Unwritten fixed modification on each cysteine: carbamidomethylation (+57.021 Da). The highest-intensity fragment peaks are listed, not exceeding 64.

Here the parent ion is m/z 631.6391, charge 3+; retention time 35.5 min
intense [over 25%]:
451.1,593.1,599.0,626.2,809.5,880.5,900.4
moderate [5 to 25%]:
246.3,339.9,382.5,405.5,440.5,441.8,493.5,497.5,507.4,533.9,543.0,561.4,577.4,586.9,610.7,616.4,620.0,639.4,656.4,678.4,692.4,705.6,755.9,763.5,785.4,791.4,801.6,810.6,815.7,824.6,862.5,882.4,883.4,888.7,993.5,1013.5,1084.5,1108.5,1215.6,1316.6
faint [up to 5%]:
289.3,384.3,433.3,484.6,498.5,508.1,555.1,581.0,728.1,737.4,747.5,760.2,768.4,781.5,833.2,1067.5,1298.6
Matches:
1. QRQGGEEDIAMTHGHKV | high
Modified residues: none | Monoisotopic mass: 1891.8959 Da | Precursor error: -0.2 ppm
Peaks accounted for: {"246.3": "y(2)+", "289.3": "y(5)++", "339.9": "y(6)++", "405.5": "y(7)++", "441.8": "b(8)-H2O++", "451.1": "b(8)++", "497.5": "y(9)++", "507.4": "b(9)++", "533.9": "b(10)-H2O++", "543.0": "b(10)++", "555.1": "y(10)++", "577.4": "y(5)+", "593.1": "b(16)+++", "639.4": "b(6)-NH3+", "656.4": "b(6)+", "678.4": "y(6)+", "755.9": "b(14)++", "768.4": "b(7)-NH3+", "785.4": "b(7)+", "791.4": "y(7)-H2O+", "809.5": "y(7)+", "810.6": "y(7)+ iso1", "824.6": "b(15)++", "862.5": "y(8)-H2O+", "880.5": "y(8)+", "882.4": "b(8)-H2O+", "888.7": "b(16)++", "900.4": "b(8)+", "993.5": "y(9)+", "1013.5": "b(9)+", "1067.5": "b(10)-NH3+", "1084.5": "b(10)+", "1108.5": "y(10)+", "1215.6": "b(11)+", "1298.6": "b(12)-H2O+", "1316.6": "b(12)+"}

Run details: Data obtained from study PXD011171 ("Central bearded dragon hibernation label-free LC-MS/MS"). This sample is of Pogona vitticeps origin. enzyme=trypsin. Spectrometer: Orbitrap Fusion Lumos. Low-resolution MS/MS; allow 0.5 m/z on fragment masses.